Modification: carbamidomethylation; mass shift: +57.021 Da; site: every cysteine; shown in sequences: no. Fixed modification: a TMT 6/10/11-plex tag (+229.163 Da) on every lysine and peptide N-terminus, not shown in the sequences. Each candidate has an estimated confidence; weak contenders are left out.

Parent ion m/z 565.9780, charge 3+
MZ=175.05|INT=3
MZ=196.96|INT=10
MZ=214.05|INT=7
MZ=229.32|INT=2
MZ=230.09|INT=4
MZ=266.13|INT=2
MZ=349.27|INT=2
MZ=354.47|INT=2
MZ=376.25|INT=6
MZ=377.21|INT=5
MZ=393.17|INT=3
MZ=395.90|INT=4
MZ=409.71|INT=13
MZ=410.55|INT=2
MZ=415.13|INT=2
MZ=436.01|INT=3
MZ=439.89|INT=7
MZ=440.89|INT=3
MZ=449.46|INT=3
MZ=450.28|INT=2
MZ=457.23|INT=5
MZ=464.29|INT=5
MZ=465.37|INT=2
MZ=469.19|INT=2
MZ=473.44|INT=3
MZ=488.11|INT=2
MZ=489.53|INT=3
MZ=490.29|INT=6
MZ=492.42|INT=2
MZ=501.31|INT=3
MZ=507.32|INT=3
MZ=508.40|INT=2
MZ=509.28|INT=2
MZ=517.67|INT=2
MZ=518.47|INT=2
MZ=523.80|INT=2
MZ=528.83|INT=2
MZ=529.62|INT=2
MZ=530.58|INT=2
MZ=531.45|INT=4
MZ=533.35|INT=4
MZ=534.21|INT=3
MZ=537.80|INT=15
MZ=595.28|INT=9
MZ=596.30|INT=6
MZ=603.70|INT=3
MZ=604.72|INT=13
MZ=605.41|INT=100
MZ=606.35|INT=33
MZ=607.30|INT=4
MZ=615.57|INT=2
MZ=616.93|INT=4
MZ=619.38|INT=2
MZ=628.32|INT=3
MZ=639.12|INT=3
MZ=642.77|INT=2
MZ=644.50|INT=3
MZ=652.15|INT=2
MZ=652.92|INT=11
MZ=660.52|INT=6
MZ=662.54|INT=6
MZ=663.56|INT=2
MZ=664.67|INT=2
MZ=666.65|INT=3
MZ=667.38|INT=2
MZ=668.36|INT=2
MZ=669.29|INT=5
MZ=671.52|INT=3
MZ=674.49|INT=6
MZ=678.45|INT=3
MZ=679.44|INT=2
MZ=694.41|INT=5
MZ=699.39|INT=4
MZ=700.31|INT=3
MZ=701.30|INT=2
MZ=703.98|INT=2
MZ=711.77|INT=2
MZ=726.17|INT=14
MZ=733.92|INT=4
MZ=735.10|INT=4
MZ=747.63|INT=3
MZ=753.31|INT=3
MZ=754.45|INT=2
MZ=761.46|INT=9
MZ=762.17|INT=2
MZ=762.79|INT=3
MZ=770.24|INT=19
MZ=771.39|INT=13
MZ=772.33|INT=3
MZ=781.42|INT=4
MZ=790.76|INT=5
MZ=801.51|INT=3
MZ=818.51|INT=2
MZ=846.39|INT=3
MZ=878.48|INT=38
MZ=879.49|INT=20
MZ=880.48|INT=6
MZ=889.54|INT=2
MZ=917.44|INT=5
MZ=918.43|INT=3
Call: FLDGRPSVMAFAR, probability 0.99
Modified residues: only the fixed ones | Elemental formula: C74[13C]4H123N20[15N]O19S | Mass error: -0.5 ppm | Cleavages seen: 10 of 12 | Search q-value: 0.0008 | Order taken from the database: F1-L2, G4-R5
Ions assigned: y1 (175.05); a1 (349.27); y3 (393.17); b5^2 (409.71); y4 (464.29); b2 (490.29); y5 (595.28); b3 (605.41); b3 iso1 (606.35); y6 (694.41); b11^2 (726.17); b12^2 (761.46); y7 (781.42); b5 (818.51); y8 (878.48); y8 iso1 (879.49)

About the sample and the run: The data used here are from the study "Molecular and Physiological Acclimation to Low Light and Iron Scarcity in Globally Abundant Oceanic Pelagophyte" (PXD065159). Species: Pelagomonas calceolata. Conditions of this sample: strain: CCMP1756; material: cells; medium: Aquil synthetic seawater; mixed conditions: iron replete, deplete and resupply at high and low light, day and night, plus pooled reference; fraction: 9. Protein cleavage by trypsin. Acquisition details: instrument LTQ Orbitrap Velos, fragmentation CID. MS2 resolution: low (0.5 m/z tolerance).